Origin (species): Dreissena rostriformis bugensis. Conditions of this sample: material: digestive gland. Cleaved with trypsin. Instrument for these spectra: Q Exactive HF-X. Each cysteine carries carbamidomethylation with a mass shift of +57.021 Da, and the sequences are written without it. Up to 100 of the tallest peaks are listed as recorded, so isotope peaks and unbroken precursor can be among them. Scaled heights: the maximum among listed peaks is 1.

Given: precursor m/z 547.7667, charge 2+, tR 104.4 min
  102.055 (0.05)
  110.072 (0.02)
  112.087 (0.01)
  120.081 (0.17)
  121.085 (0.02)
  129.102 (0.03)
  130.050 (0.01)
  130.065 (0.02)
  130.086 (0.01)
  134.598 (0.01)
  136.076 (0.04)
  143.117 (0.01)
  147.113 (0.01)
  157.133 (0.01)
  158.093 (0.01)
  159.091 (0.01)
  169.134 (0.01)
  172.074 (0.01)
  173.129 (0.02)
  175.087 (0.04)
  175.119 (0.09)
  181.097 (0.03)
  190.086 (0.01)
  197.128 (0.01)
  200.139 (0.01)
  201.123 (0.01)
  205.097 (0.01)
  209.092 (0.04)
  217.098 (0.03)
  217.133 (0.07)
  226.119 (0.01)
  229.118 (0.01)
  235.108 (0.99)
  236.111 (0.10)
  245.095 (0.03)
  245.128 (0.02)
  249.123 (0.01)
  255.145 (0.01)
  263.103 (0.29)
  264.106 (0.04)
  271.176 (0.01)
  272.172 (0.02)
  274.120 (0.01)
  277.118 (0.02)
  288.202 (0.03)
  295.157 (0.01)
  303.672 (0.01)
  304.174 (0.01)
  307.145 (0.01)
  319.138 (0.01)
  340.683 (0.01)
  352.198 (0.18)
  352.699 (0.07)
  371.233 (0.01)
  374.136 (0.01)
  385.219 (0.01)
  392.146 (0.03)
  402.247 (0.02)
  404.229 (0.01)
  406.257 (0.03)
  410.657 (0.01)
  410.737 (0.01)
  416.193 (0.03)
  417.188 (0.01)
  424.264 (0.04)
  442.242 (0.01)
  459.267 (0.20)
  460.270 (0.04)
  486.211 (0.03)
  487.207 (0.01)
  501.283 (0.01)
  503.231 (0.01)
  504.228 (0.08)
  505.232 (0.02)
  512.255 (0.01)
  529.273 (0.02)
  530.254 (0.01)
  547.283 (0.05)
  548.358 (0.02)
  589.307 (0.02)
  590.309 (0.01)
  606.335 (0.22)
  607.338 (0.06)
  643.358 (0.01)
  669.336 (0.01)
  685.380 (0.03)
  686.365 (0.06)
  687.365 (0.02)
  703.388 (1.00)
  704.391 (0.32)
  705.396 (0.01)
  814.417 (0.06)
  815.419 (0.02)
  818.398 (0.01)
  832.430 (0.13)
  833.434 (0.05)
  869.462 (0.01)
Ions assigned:
y(1) +R: 175.119
y(2) +I: 288.202
y(3) +N: 402.247
y(4) +G: 459.267
y(5) +F: 606.335
y(5)++: 303.672
y(6) +P: 703.388
y(6)++: 352.198
y(7) +E: 832.430
b(2) +DF: 263.103
b(3) +E: 392.146
y(1)-NH3: 158.093
y(2)-NH3: 271.176
y(3)-NH3: 385.219
y(4)-NH3: 442.242
y(5)-NH3: 589.307
y(5)-NH3++: 295.157
y(6)-NH3: 686.365
y(7)-H2O: 814.417
b(2)-H2O: 245.095
b(3)-H2O: 374.136
a(2): 235.108
FG internal: 205.097
PF-CO internal: 217.133
PF internal: 245.128
FE-CO internal: 249.123
FE internal: 277.118
FGN internal: 319.138
PFGN internal: 416.193
PFGNI internal: 529.273
immonium E: 102.055
immonium R-NH3: 112.087
immonium F: 120.081
immonium F iso1: 121.085
a(2) iso1: 236.111
b(2) iso1: 264.106
y(5)++ iso1: 304.174
y(6)++ iso1: 352.699
y(4) iso1: 460.270
y(5)-NH3 iso1: 590.309
y(5) iso1: 607.338
y(6)-NH3 iso1: 687.365
y(6) iso1: 704.391
y(6) iso2: 705.396
y(7)-H2O iso1: 815.419
y(7) iso1: 833.434
Potential peptides: {"DFEPFGNIR": "very strong"}
PTMs: none
Molecular formula: C50H71N13O15
Calculated monoisotopic mass: 1093.5193 Da
Precursor error: -0.4 ppm
Matched intensity: 84%
Backbone bonds with an ion: 7 of 8
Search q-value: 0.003
Protein: H(+)-transporting two-sector ATPase (DPMN_076051, A0A9D3YIE1)
Location: 139-147